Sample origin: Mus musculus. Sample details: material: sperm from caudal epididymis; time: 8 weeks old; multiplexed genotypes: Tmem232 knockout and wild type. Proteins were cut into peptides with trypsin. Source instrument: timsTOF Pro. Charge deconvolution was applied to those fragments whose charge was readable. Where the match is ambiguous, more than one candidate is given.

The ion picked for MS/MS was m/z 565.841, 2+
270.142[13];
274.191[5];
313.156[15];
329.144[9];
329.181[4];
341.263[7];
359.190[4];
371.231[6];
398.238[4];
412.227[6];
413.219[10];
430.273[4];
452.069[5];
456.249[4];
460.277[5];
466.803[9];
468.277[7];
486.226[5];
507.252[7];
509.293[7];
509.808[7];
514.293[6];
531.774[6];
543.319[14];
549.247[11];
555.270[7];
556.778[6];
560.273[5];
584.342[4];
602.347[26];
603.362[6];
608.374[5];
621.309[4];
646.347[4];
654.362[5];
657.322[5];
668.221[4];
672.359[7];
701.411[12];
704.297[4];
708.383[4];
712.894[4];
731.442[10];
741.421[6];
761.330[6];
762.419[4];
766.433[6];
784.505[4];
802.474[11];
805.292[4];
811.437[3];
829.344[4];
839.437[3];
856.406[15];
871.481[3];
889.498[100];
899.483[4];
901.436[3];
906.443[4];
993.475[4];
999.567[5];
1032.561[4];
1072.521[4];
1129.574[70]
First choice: LKSTVAALEAK
Reliability: 99%
Modified residues: none
Chemical formula: C50H91N13O16
Monoisotopic mass: 1129.6707 Da
Share of listed intensity explained: 35%
Taxon: Mus musculus
Order taken from the database: E9-K11
Fragment annotation:
  460.28 y4
  602.35 y6
  701.41 y7
  802.47 y8
  889.50 y9
  509.29 y10^2
  430.27 b4
  784.51 b8
  329.18 y3-18
  514.29 y5-17
  584.34 y6-18
  871.48 y9-18
  999.57 y10-18
  359.19 int STVA